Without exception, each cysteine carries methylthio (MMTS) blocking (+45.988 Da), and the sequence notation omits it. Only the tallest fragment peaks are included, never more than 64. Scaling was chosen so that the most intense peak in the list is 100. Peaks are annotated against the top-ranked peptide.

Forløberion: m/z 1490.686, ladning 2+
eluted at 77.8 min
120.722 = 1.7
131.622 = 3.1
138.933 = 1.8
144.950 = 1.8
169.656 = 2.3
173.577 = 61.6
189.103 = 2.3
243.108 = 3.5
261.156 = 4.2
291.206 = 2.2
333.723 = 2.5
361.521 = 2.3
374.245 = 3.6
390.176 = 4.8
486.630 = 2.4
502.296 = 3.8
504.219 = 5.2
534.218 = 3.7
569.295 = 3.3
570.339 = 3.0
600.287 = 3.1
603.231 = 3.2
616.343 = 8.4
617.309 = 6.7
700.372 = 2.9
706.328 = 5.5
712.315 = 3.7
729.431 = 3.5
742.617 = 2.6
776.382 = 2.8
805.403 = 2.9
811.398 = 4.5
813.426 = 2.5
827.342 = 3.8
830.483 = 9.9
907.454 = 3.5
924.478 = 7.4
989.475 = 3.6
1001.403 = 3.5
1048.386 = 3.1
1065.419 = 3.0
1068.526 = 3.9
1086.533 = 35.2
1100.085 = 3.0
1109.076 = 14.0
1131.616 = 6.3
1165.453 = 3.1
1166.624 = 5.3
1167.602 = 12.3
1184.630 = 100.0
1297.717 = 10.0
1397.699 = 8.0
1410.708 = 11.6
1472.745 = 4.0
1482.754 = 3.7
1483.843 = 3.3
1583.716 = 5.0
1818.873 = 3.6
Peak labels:
261.156: y(2)
374.245: y(3)
502.296: y(4)
616.343: y(5)
729.431: y(6)
830.483: y(7)
1184.630: y(10)
1297.717: y(11)
534.218: b(5)
1065.419: b(10)
1166.624: y(10)-H2O
1167.602: y(10)-NH3
1048.386: b(10)-NH3
569.295: PQETL internal
ID: VEM(ox)GTSSQNDVDMSWIPQETLNQINK, 0.90
PTMs: oxidation on M3; Elemental formula: C124H198N34O47S2; Monoisotopic mass: 2979.3590 Da; Bond coverage: 10 of 25; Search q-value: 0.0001; Species: Mus musculus; Neutral mass: 2979.357 Da; Residues whose order the peaks leave open: V1-T5, S6-D10, V11-W15, P17-E19, N25-K26
Probably co-isolated: NFQNIFPPSATLHLSNIPPSVSEDDLK, charge 2, m/z 1490.75; its peaks: b(3) 390.176, b(4) 504.219, b(5) 617.309, y(6) 706.328, y(10) 1086.533

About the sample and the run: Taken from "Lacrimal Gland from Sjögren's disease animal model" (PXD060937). The analysed material came from Mus musculus. Sample details: material: lacrimal gland; strain: BALB/c; health: healthy control; time: 38 weeks of age; extract: urea lysate, S-Trap tryptic digest. Proteolysis: trypsin. The spectra come from Orbitrap Fusion ETD, and fragmentation was by HCD.